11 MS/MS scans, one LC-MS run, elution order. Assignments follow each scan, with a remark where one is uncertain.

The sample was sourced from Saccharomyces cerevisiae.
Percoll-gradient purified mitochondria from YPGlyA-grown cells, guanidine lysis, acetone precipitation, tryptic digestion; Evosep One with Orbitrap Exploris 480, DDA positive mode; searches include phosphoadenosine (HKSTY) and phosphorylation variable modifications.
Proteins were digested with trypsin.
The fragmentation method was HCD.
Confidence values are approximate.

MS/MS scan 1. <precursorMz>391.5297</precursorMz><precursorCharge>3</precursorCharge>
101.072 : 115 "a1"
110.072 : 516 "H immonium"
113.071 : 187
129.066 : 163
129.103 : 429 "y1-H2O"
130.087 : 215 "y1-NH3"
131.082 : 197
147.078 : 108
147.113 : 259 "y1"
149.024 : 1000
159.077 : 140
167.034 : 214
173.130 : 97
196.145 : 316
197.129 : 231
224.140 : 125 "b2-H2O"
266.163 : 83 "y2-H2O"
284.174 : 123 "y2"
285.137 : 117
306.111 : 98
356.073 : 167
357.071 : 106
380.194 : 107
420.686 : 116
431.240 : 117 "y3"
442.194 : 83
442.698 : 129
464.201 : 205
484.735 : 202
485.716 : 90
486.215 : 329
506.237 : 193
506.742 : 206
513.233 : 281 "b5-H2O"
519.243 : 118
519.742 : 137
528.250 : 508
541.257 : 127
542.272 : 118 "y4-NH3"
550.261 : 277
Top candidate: QISSDT(-18.01)QFHK
Confidence: less likely
Could also be: QIS(-18.01)SDTQFHK [less likely]; QISS(-18.01)DTQFHK [less likely]; QISSD(-18.01)TQFHK [less likely]
The doubt is over which residue is modified.

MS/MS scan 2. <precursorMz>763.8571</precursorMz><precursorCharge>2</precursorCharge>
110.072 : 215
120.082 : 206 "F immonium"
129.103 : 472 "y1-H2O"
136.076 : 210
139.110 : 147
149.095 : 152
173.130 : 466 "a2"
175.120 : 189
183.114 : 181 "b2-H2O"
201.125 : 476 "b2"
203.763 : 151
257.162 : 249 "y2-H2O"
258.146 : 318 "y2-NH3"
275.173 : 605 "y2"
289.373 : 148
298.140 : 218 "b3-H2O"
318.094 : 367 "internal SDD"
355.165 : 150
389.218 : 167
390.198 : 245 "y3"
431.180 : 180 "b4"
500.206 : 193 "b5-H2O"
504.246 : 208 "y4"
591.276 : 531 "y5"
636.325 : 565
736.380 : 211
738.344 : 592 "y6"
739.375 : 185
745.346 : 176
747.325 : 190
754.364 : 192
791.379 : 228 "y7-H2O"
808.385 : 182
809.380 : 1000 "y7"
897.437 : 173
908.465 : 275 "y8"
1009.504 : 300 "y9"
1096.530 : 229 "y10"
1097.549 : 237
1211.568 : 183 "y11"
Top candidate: LSDDSTVAFSNN(+0.98)QK
Confidence: highly likely
Could also be: LSDDSTVAFSN(+0.98)NQK [less likely]
The doubt is over which residue is modified.

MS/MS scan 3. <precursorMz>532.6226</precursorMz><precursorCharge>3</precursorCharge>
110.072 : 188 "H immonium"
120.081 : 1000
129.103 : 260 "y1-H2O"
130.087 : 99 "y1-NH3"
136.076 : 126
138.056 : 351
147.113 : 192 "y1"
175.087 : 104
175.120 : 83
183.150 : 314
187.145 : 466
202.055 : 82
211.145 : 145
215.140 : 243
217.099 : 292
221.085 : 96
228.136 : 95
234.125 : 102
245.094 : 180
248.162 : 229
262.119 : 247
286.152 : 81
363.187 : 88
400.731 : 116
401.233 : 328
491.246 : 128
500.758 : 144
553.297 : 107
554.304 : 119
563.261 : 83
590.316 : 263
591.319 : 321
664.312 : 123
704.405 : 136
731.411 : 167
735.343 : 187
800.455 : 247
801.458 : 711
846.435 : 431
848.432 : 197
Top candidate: KGGHIDEENILLEK with an M+1 precursor
Confidence: about even
Could also be: none in contention

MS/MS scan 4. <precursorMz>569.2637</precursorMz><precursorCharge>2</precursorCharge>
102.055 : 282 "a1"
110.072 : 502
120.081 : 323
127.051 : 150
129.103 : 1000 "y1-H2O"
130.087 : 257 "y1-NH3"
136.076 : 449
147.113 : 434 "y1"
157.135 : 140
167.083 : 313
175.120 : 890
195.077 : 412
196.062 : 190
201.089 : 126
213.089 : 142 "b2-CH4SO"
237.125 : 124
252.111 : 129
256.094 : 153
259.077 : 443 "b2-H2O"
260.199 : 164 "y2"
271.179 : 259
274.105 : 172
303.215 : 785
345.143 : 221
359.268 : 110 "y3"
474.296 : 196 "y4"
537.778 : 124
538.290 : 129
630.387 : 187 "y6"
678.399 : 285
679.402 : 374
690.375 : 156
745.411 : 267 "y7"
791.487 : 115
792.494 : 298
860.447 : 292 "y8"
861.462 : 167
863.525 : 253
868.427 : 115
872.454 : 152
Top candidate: EM(+15.99)DDGVDVLK with an M+1 precursor
Confidence: almost certain
Could also be: none in contention

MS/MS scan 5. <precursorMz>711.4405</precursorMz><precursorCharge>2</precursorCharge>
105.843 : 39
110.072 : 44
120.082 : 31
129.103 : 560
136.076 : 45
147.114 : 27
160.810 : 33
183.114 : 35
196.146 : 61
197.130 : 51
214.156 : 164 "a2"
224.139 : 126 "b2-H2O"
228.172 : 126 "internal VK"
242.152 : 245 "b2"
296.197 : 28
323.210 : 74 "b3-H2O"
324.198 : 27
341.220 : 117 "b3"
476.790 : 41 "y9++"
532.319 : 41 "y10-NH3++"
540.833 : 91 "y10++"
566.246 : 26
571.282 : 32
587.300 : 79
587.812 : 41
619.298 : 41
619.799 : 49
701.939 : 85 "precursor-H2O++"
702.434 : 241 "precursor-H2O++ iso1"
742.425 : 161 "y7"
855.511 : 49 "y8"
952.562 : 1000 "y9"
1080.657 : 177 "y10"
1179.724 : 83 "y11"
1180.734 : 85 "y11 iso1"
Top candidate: QLVKPIGLTQAPR with an M+1 precursor
Confidence: highly likely
Could also be: none in contention

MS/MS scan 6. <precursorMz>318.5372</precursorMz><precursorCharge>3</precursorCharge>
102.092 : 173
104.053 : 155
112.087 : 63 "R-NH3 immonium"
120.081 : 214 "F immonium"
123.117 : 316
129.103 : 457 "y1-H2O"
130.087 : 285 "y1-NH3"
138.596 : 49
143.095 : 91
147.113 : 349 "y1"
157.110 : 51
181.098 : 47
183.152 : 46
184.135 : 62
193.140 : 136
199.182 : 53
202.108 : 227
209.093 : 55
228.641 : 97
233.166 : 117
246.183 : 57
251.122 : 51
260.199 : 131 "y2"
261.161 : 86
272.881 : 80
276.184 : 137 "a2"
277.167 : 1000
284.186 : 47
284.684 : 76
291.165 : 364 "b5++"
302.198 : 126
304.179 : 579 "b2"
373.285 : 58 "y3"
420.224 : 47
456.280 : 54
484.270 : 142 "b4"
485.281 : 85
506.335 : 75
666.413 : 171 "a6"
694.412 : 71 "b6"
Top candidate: RFPT(-18.01)PILK
Confidence: highly likely
Could also be: none in contention

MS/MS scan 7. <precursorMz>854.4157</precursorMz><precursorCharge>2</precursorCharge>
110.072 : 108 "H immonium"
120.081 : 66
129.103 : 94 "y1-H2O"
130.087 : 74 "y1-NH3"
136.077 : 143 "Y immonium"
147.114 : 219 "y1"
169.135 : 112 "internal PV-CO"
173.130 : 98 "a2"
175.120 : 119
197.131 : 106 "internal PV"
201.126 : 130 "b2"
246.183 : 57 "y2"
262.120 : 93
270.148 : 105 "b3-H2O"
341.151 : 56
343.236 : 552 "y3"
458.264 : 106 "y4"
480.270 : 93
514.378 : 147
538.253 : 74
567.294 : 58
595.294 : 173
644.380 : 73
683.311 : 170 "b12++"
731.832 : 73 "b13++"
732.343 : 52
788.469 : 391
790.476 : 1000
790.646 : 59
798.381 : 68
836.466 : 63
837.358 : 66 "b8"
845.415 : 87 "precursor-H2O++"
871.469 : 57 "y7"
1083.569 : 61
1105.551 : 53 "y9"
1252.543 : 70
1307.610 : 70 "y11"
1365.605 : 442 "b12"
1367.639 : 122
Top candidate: LSSLDSPDYLHDPVK plus a sodium ion in place of a proton (+21.982 Da), site not determined
Confidence: highly likely
Could also be: none in contention

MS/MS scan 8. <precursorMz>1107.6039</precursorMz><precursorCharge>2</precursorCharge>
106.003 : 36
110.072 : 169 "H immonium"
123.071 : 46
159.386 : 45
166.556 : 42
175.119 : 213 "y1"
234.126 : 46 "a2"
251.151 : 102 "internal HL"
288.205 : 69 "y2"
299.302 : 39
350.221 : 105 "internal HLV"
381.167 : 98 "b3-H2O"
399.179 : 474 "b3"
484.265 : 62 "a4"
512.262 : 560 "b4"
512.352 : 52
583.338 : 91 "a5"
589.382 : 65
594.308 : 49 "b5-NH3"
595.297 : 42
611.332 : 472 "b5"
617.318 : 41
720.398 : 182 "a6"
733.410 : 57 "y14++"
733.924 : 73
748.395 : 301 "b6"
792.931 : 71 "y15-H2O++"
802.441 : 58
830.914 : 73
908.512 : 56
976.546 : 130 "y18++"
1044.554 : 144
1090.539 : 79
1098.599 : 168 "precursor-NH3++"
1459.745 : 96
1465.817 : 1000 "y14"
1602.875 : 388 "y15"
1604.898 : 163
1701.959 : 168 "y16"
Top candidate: NFHLVHPSANISHAVLSTIR with an M+1 precursor
Confidence: highly likely
Could also be: none in contention

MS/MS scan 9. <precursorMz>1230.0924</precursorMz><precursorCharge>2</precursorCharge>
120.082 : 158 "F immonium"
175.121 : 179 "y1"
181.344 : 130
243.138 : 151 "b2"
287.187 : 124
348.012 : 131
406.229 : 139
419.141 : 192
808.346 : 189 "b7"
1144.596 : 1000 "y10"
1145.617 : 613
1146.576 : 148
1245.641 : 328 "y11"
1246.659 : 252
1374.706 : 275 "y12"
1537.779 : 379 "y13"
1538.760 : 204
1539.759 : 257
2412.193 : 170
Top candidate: EIFTSDDIYETPNTNSTLIER with an M+1 precursor
Confidence: highly likely
Could also be: none in contention

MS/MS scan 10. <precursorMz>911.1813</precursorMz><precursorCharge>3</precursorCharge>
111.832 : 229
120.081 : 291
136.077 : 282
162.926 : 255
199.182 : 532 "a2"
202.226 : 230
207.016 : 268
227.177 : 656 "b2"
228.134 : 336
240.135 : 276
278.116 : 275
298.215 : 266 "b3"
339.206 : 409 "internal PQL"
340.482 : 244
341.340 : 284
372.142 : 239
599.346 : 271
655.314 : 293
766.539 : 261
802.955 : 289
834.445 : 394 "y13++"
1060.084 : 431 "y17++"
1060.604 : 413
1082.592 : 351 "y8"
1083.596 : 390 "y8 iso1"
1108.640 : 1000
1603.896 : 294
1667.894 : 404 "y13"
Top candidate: LIASVQPQLLPM(+15.99)LVEPKPWVNWR with an M+1 precursor
Confidence: about even
Could also be: none in contention

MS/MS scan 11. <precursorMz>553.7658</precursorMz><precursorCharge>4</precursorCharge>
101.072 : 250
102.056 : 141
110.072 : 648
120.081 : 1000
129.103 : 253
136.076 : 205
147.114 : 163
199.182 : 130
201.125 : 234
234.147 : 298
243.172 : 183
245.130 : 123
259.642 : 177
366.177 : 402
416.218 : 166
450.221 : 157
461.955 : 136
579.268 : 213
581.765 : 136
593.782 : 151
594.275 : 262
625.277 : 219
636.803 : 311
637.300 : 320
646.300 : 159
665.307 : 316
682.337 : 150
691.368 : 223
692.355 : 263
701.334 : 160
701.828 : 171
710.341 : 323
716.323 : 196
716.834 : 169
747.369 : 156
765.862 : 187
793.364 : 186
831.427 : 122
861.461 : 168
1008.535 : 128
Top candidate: unassigned